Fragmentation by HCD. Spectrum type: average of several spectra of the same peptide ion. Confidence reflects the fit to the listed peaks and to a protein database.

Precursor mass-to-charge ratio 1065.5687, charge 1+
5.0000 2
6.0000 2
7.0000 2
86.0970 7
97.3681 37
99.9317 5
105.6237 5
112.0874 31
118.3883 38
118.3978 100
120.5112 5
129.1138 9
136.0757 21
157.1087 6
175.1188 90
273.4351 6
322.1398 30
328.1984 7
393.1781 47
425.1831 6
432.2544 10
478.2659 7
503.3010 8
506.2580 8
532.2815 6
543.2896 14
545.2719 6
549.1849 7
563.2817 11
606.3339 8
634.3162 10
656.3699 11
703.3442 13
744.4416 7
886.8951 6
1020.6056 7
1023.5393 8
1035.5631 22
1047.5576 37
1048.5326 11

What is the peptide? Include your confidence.
SAYALGASLGR
Chance of being right: 0.99

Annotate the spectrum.
86.10 (imm(L/I)); 112.09 (imm(R-NH3)); 129.11 (imm(R)); 136.08 (imm(Y)); 157.11 (y1-H2O); 175.12 (y1); 322.14 (b3); 393.18 (b4); 432.25 (y4); 478.27 (a5); 503.30 (y5); 506.26 (b5); 543.29 (y6-NH3); 545.27 (b6-H2O); 563.28 (b6); 634.32 (b7); 656.37 (y7-NH3); 703.34 (b8-H2O); 744.44 (y8); 1047.56 (precursor-H2O); 1048.53 (precursor-NH3)

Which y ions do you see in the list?
y1, y4, y5 and y8.